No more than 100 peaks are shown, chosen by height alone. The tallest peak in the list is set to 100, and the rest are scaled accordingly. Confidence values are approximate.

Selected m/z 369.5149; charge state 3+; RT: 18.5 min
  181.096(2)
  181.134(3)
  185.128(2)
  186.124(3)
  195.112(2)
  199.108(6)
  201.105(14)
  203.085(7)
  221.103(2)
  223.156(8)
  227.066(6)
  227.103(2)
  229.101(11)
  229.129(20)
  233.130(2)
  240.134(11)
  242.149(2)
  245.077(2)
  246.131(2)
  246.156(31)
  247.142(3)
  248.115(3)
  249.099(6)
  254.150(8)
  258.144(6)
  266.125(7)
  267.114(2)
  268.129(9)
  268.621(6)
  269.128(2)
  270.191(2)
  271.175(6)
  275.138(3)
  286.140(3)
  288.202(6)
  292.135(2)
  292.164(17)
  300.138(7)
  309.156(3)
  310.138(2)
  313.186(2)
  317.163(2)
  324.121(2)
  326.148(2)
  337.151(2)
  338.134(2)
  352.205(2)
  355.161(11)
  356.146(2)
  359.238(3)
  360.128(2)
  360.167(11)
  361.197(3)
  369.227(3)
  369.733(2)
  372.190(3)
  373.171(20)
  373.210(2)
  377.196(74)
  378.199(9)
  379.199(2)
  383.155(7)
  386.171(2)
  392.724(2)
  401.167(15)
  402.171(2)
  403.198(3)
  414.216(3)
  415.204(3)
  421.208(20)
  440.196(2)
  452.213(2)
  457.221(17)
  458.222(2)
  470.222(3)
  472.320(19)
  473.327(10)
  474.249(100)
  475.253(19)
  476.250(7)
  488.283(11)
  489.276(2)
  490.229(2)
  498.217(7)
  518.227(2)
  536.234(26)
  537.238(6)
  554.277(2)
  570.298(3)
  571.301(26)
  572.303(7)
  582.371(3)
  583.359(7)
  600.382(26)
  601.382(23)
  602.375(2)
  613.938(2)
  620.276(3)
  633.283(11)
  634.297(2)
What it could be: {"YKEDPPMAR": 0.99}
Chemical formula: C48H75N13O15S
Theoretical neutral mass: 1105.5226 Da
Share of listed intensity explained: 64%
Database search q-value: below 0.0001
Taxon: Leishmania mexicana
Observed mass: 1105.523 Da
Order taken from the database: Y1-K2, A8-R9
What each peak is: 195.112 -> int(PP) | 201.105 -> int(PM-CO) | 203.085 -> int(MA) | 227.066 -> int(ED-H2O) | 229.101 -> int(PM) | 229.129 -> y2-NH3 | 240.134 -> int(KE-H2O) | 245.077 -> int(ED) | 246.156 -> y2 | 258.144 -> int(KE) | 268.621 -> b4++ | 275.138 -> b2-NH3 | 292.164 -> b2 | 300.138 -> int(PMA) | 310.138 -> int(DPP) | 355.161 -> int(KED-H2O) | 360.167 -> y3-NH3 | 373.171 -> int(KED) | 377.196 -> y3 | 378.199 -> y3 13C | 379.199 -> y3 13C2 | 403.198 -> b3-H2O | 421.208 -> b3 | 457.221 -> y4-NH3 | 458.222 -> y4-NH3 13C | 470.222 -> int(KEDP) | 474.249 -> y4 | 475.253 -> y4 13C | 518.227 -> b4-H2O | 536.234 -> b4 | 537.238 -> b4 13C | 554.277 -> y5-NH3 | 571.301 -> y5 | 572.303 -> y5 13C | 633.283 -> b5

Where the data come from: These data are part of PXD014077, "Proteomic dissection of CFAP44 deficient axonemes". organism=Leishmania mexicana MHOM/GT/2001/U1103. Protein digestion was performed with trypsin. Instrument: Q Exactive; fragmentation: HCD.